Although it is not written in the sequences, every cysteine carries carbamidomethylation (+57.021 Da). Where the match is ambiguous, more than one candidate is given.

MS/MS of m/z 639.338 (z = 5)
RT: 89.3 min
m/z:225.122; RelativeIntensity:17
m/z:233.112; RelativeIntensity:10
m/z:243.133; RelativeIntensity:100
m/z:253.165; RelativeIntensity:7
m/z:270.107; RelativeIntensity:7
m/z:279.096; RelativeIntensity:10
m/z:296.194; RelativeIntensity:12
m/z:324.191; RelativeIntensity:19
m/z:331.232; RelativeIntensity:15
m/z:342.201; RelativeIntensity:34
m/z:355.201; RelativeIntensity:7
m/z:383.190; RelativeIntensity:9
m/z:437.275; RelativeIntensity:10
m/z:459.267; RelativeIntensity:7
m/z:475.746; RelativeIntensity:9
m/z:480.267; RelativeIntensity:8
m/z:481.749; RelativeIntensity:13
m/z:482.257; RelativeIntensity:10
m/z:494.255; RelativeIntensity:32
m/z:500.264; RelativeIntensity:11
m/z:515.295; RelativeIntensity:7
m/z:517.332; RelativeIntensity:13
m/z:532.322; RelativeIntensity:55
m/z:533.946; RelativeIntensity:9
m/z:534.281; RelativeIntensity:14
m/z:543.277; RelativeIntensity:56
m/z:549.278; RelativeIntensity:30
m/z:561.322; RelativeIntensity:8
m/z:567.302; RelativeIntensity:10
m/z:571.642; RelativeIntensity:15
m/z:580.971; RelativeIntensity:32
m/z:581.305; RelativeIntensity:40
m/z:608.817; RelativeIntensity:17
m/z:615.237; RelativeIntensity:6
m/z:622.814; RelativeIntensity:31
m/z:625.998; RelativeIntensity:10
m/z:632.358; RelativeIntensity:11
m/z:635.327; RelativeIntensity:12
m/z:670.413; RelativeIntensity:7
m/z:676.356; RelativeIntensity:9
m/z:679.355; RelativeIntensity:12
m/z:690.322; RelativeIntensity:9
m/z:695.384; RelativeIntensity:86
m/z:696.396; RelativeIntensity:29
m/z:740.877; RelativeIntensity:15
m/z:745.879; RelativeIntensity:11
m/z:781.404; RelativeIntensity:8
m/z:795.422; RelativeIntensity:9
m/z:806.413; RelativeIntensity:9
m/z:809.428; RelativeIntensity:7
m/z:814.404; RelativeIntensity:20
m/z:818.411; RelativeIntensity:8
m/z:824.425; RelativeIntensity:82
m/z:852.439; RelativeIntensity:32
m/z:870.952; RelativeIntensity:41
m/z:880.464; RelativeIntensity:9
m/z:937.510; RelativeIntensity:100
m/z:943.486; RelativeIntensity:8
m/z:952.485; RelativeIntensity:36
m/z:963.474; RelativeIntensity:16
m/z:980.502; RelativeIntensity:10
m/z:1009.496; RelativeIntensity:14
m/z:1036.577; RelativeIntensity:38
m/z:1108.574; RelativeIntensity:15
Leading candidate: RFEEQKPISVHEFLYPLVQGYDSVALK [very high, 99%]
Formula: C149H226N36O42
Calculated mass: 3191.6655 Da
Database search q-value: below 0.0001
Protein match: Tyrosine--tRNA ligase (tyrS, A0A0K2GCB0)
Protein positions: 159-185
Protein's organism: Nitrospira moscoviensis
Observed mass: 3191.654 Da
Residues whose order the peaks leave open: R1-Q5, P7-H11, P16-V18, S23-V24, A25-K27
Labelled peaks:
* 331.232 = y3
* 517.332 = y5
* 632.358 = y6
* 795.422 = y7
* 852.439 = y8
* 980.502 = y9
* 690.322 = b5
* 818.411 = b6
* 676.356 = b11^2+
* 740.877 = b12^2+
* 494.255 = b12^3+
* 814.404 = b13^2+
* 543.277 = b13^3+
* 870.952 = b14^2+
* 580.971 = b14^3+
* 952.485 = b15^2+
* 635.327 = b15^3+
* 963.474 = y9-17
* 481.749 = y9-18^2+
* 943.486 = b15-18^2+
* 581.305 = b14^3+ 13C
Probable second peptide in the scan: ELVLEYPFLR (2+), giving b2 243.133, b3 342.201, y4 532.322, y5 695.384, y6 824.425, y7 937.510, y8 1036.577

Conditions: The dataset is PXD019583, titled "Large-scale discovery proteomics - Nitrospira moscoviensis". The specimen is from Nitrospira moscoviensis. Sample details: run type: fraction series; strain: M-1; genome: NZ_CP011801.1; material: cells; medium: NOB mineral salts medium with nitrite; setting: membrane bioreactor, steady state; extract: soluble protein fraction, high pH reversed-phase fractionated; fraction: high pH fraction 6. For digestion, trypsin was used. Instrument: Q Exactive.